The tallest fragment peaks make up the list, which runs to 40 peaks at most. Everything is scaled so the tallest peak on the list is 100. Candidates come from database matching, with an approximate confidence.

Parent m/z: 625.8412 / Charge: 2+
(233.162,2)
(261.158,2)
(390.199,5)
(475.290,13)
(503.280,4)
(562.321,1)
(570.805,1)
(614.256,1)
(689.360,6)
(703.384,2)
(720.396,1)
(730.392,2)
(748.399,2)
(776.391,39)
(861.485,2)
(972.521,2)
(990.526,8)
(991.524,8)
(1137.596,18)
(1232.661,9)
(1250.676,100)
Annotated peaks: a2 at 233.162 | b2 at 261.158 | y3 at 390.199 | b3 at 475.290 | y4 at 503.280 | b4 at 562.321 | y5 at 689.360 | b5-H2O at 730.392 | b5 at 748.399 | y6 at 776.391 | b6 at 861.485 | y7-H2O at 972.521 | y7 at 990.526 | y7 13C at 991.524 | y8 at 1137.596 | p at 1250.676
Candidate: LFK[hydroxyisobutyryl]SWINEK - fairly confident, 90%
Modified residues: hydroxyisobutyrylation on K3 | Molecular formula: C60H91N13O16 | Monoisotopic mass: 1249.6707 Da | Error: -2.3 ppm | Intensity explained: 94% | Cleavages seen: 6 of 8 | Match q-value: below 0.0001 | Protein match: eIF5-mimic protein 2 (Bzw1, Q9CQC6) | Stretches of unproven order: N7-K9

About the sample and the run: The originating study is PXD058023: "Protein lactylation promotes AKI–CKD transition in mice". Taxonomy: Mus musculus. Digestion: trypsin. Data acquired on timsTOF Pro. The peak lists were processed by MaxQuant, which moves fragments of known charge to their 1+ m/z.